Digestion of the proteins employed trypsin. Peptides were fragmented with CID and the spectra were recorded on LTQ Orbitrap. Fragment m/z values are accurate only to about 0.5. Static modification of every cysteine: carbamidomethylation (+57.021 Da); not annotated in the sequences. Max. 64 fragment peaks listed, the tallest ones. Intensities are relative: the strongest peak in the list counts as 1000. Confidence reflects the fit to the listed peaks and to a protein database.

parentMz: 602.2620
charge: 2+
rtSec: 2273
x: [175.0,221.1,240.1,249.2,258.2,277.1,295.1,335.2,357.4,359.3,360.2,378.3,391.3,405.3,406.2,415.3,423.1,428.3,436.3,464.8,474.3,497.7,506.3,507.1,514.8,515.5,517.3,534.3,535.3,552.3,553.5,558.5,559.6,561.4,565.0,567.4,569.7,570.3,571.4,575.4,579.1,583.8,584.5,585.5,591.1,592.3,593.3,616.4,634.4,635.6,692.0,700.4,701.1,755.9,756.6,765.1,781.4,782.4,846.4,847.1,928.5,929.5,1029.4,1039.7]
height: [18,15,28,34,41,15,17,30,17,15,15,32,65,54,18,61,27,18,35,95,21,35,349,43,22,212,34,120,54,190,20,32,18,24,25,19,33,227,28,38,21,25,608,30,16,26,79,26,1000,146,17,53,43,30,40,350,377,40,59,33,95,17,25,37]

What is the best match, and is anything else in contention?
SSTFM[Oxidation]PTTCR
Reliability: high

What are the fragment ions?
258.2 is b3-H2O, 335.2 is y2, 391.3 is y6++, 405.3 is b4-H2O, 406.2 is b4-H2O isotope, 423.1 is b4, 436.3 is y3, 464.8 is y7++, 506.3 is y8-H2O++, 515.5 is y8++, 552.3 is b5-H2O, 553.5 is b5-H2O isotope, 570.3 is b5, 571.4 is b5 isotope, 593.3 is p-H2O++, 616.4 is y5-H2O, 634.4 is y5, 635.6 is y5 isotope, 781.4 is y6, 782.4 is y6 isotope, 928.5 is y7, 929.5 is y7 isotope